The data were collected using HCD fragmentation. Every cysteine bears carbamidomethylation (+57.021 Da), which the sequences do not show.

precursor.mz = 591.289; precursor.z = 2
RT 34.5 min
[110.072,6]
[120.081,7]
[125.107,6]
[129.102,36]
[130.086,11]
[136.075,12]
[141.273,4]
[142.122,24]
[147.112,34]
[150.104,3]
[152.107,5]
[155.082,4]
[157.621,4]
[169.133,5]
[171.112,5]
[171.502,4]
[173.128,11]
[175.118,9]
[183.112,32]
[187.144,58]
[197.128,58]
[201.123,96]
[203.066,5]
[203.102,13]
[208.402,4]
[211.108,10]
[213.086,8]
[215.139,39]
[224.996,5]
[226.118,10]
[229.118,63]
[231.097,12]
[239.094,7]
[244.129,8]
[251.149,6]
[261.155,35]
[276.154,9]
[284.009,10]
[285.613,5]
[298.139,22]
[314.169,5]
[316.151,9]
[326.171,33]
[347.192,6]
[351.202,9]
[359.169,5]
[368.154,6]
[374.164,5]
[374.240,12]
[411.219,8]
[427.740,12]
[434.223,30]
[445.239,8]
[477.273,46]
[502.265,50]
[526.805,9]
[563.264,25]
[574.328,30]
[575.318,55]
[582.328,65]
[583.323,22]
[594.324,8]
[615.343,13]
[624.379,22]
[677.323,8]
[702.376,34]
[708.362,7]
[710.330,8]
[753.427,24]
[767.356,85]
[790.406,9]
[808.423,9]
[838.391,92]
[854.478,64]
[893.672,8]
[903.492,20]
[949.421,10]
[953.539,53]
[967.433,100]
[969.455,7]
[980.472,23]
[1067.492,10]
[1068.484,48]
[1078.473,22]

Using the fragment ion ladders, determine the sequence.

The precursor ion (m/z 591.289, charge 2+) has a neutral mass of 1180.563 Da.

The y series goes from the C-terminus, and its starting value is water plus a proton (19.018):
y1 147.112: +128.094 = K
y2 276.154: +129.042 = E
y3 347.192: +71.038 = A
y4 434.223: +87.031 = S
y5 563.264: +129.041 = E
y6 710.330: +147.066 = F
y7 767.356: +57.026 = G
y8 838.391: +71.035 = A
y9 967.433: +129.042 = E
y10 1068.484: +101.051 = T
Delta (MH+ - last y): 113.09 = L/I

The peptide in the match is LTEAGFESAEK, at 1180.561 Da by calculation. These steps cannot tell L from I.

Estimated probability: 99%
Peak assignments: y1 (147.112) | y2 (276.154) | y3 (347.192) | y4 (434.223) | y5 (563.264) | y6 (710.330) | y7 (767.356) | y8 (838.391) | y9 (967.433) | y10 (1068.484) | b2 (215.139) | y1-H2O (129.102) | y1-NH3 (130.086) | y9-H2O (949.421) | b2-H2O (197.128) | b3-H2O (326.171) | a2 (187.144) | immonium F (120.081)